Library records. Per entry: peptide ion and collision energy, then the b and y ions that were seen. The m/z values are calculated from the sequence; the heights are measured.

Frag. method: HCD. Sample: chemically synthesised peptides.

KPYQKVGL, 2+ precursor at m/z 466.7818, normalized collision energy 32
132.102 19 y(1)+
189.123 50 y(2)+
226.155 21 b(2)+
288.192 8 y(3)+
372.724 12 b(6)++
401.235 11 b(7)++
402.734 91 y(7)++
416.287 51 y(4)+
517.277 63 b(4)+
544.345 33 y(5)+
645.372 33 b(5)+
707.409 53 y(6)+
744.440 16 b(6)+
801.462 7 b(7)+
804.461 100 y(7)+

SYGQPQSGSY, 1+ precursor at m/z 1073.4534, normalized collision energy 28
251.103 4 b(2)+
413.167 2 y(4)+
436.183 6 b(4)+
533.235 2 b(5)+
541.225 2 y(5)+
638.278 100 y(6)+
661.294 6 b(6)+
748.326 5 b(7)+
805.348 3 b(8)+
823.358 2 y(8)+
892.380 4 b(9)+

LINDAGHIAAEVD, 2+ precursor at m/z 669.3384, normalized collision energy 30
134.045 17 y(1)+
227.175 40 b(2)+
233.113 57 y(2)+
341.218 9 b(3)+
453.246 10 b(9)++
456.245 4 b(4)+
488.764 9 b(10)++
553.285 22 b(11)++
721.363 20 b(7)+
811.394 8 y(8)+
834.447 25 b(8)+
882.432 4 y(9)+
905.484 27 b(9)+
976.521 27 b(10)+
997.458 9 y(10)+
1105.564 100 b(11)+
1111.501 45 y(11)+

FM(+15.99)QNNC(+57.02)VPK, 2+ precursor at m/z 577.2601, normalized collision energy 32
147.113 8 y(1)+
244.166 100 y(2)+
295.111 19 b(2)+
343.234 6 y(3)+
423.170 4 b(3)+
430.208 1 y(7)++
503.265 4 y(4)+
503.726 12 y(8)++
617.308 6 y(5)+
651.255 3 b(5)+
731.350 16 y(6)+
811.286 3 b(6)+
859.409 35 y(7)+
910.355 2 b(7)+
1006.444 3 y(8)+

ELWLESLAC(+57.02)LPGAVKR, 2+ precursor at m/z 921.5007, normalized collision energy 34
175.119 28 y(1)+
243.134 29 b(2)+
303.214 9 y(2)+
402.282 8 y(3)+
429.213 66 b(3)+
473.319 3 y(4)+
530.341 6 y(5)+
542.297 18 b(4)+
586.334 3 y(11)++
627.394 96 y(6)+
650.856 3 y(12)++
671.340 7 b(5)+
707.398 2 y(13)++
740.478 25 y(7)+
758.372 5 b(6)+
800.437 4 y(14)++
871.456 3 b(7)+
900.508 65 y(8)+
942.493 2 b(8)+
971.545 100 y(9)+
1084.630 35 y(10)+
1171.662 86 y(11)+
1300.704 75 y(12)+
1413.788 34 y(13)+
1599.868 5 y(14)+

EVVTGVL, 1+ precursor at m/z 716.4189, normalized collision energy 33
229.118 100 b(2)+
231.170 23 y(2)+
328.187 52 b(3)+
389.239 25 y(4)+
429.234 19 b(4)+
486.256 99 b(5)+

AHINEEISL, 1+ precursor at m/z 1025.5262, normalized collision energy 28
209.103 41 b(2)+
322.187 46 b(3)+
436.230 22 b(4)+
565.273 38 b(5)+
694.315 100 b(6)+
807.400 95 b(7)+
894.432 44 b(8)+
954.489 6 y(8)+

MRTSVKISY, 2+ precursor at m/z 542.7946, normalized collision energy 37
182.081 44 y(1)+
269.113 44 y(2)+
288.149 6 b(2)+
352.200 3 b(6)++
408.742 30 b(7)++
452.258 14 b(8)++
476.229 8 b(4)+
510.292 4 y(4)+
575.297 52 b(5)+
703.392 100 b(6)+
816.476 14 b(7)+
903.508 2 b(8)+

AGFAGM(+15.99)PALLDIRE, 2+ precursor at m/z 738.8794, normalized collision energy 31
148.060 4 y(1)+
276.134 21 b(3)+
304.162 5 y(2)+
347.171 4 b(4)+
404.193 4 b(5)+
417.246 34 y(3)+
463.769 6 y(8)++
532.273 10 y(4)+
537.287 4 y(9)++
551.228 11 b(6)+
645.357 11 y(5)+
719.318 1 b(8)+
758.441 8 y(6)+
829.478 5 y(7)+
832.402 2 b(9)+
926.531 100 y(8)+
1073.566 5 y(9)+
1130.587 15 y(10)+
1201.625 5 y(11)+

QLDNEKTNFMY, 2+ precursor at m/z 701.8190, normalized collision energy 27
182.081 100 y(1)+
242.150 17 b(2)+
313.122 38 y(2)+
357.177 12 b(3)+
472.228 5 b(8)++
545.762 9 b(9)++
600.262 8 b(5)+
611.282 6 b(10)++
675.281 7 y(5)+
803.376 7 y(6)+
943.448 6 b(8)+
1090.516 19 b(9)+
1161.488 20 y(9)+
1221.557 6 b(10)+

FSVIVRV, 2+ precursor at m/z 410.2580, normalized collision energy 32
235.108 21 b(2)+
243.674 2 y(4)++
274.187 13 y(2)+
373.256 30 y(3)+
486.340 100 y(4)+
585.408 87 y(5)+
672.440 96 y(6)+